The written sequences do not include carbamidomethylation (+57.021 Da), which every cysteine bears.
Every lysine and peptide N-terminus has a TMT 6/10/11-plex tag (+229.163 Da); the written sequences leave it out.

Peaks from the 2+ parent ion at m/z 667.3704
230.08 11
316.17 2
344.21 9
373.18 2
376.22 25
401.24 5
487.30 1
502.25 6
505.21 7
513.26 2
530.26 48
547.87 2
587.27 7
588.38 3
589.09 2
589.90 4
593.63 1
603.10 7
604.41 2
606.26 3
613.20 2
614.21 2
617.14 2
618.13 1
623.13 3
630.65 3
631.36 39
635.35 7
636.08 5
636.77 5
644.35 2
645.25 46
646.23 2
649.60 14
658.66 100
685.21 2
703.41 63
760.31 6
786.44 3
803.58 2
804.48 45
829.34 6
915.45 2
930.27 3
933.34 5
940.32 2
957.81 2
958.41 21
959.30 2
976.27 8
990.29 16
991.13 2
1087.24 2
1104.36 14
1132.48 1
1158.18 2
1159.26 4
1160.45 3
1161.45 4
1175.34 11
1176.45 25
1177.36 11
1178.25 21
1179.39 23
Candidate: NGETPTEK
Probability correct: 99%
Modifications: only the fixed ones
Chemical formula: C51[13C]8H98N12[15N]2O20
Theoretical neutral mass: 1332.7291 Da
Precursor error: -2.1 ppm
Explained intensity: 57%
Protein's organism: Mus musculus
Peptide ends: one end was not made by the enzyme
Residues the ladder does not order: none
Identified fragments: 316.17 a1; 344.21 b1; 373.18 a2; 376.22 y1; 401.24 b2; 502.25 a3; 505.21 y2; 513.26 b3-17; 530.26 b3; 606.26 y3; 613.20 b4-18; 631.36 b4; 658.66 parent-18^2; 703.41 y4; 786.44 y5-18; 804.48 y5; 829.34 b6; 915.45 y6-18; 933.34 y6; 958.41 b7; 959.30 b7 iso1

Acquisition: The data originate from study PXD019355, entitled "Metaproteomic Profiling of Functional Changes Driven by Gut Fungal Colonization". The biological material was derived from Mus musculus. Gnotobiotic mice were colonized with a bacterial consortium, a fungal consortium, both, or kept germ-free to study how gut fungi change the host proteome. Jejunal tissue was analysed with TMT 6-plex labelling, with several samples mixed in each run. Sample details: material: jejunal tissue. Proteolytic enzyme: trypsin. MS2 spectra: CID, acquired on Orbitrap Fusion Lumos. Fragment m/z values are accurate only to about 0.5.